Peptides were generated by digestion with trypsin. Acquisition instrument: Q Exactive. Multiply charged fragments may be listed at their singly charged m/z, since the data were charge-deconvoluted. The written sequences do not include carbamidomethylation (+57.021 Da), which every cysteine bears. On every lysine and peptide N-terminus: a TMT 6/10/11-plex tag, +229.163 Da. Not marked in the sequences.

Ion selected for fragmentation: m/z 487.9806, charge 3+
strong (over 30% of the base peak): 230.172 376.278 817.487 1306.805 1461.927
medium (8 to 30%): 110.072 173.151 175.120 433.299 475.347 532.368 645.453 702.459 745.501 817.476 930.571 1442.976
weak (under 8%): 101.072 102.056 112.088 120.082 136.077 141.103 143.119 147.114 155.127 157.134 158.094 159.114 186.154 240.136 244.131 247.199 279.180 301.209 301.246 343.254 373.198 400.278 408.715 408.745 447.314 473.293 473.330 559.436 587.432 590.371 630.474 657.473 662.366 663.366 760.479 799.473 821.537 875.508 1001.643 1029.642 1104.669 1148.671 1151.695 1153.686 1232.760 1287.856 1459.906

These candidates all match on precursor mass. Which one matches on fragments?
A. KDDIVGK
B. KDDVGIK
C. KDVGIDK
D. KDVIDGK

Which one? A, KDDIVGK.

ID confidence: 0.99
Annotated peaks: 1461.927 -> parent, 817.487 -> b3, 230.172 -> intact tag, 376.278 -> y1, 702.459 -> b2, 433.299 -> y2, 645.453 -> y4, 532.368 -> y3, 930.571 -> b4, 1001.643 -> a5, 1029.642 -> b5, 760.479 -> y5, 559.436 -> a1, 875.508 -> y6, 799.473 -> b3-H2O, 587.432 -> b1